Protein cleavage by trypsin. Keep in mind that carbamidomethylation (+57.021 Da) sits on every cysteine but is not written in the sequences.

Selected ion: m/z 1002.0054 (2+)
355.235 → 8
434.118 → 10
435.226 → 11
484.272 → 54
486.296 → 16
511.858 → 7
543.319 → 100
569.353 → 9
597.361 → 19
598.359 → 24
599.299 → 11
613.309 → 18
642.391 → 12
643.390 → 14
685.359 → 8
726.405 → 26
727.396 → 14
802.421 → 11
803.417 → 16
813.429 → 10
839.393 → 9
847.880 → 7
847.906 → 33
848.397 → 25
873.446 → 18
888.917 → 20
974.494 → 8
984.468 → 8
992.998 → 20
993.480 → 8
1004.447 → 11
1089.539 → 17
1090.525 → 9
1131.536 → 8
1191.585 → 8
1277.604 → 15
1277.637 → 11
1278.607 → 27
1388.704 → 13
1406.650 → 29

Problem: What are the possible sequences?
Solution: ILQEIESTDTACVGPTLR
How sure: 0.99

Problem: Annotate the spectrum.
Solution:
mz,ion
355.235,b3
484.272,b4
486.296,y4
543.319,y5
597.361,b5
642.391,y6
726.405,b6
802.421,y7
813.429,b7
873.446,y8
888.917,y16++
974.494,y9
992.998,prec-H2O++
993.480,prec-NH3++
1089.539,y10
1277.604,y12
1406.650,y13

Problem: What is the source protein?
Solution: Exocyst complex component 6 (EXOC6, Q8TAG9), residues 17 to 34.

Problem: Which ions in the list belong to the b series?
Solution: b3, b4, b5, b6 and b7.

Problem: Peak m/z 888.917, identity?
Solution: m/z: 888.917 | Ion: y16++ | Description: the last 16 residues (QEIESTDTACVGPTLR), charge 2+